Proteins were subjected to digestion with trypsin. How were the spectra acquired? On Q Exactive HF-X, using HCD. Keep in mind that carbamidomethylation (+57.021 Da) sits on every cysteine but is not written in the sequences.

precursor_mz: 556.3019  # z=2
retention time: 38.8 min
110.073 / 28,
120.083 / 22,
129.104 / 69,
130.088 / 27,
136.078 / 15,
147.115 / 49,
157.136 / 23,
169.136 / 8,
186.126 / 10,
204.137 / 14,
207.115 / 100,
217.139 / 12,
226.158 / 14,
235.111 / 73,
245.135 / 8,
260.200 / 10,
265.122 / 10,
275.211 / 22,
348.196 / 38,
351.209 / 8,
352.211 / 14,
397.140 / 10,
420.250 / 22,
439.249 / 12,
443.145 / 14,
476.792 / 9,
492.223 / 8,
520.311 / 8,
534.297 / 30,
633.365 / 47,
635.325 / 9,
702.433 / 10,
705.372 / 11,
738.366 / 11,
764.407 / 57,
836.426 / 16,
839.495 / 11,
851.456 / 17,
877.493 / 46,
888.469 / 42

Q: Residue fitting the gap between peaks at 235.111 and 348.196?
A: gap=113.085; residue=leucine or isoleucine (L/I); residue mass=113.084

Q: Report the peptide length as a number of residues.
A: Residue count: 10.

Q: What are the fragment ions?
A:
- y1 +K, 147.12
- y2 +K, 275.21
- y5 +SGD, 534.30
- y6 +V, 633.37
- y7 +M, 764.41
- y8 +L, 877.49
- y8++, 439.25
- b2 +SF, 235.11
- b3 +L, 348.20
- y1-H2O, 129.10
- y1-NH3, 130.09
- a2, 207.12
- internal-LM-CO, 217.14
- internal-LM, 245.14
- imm(F), 120.08

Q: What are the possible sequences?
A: SFLMVSGDKK
Est. probability: 99%

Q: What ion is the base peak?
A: The ion at m/z 207.115 is a2, corresponding to the first 2 residues (SF), charge 1+, minus CO.

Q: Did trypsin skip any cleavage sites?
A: 1 missed, following K9.

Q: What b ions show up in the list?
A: b2 and b3.

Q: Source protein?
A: ATP-dependent RNA helicase DbpA (dbpA, A0AAW9K190, Carnobacterium maltaromaticum), residues 221 to 230.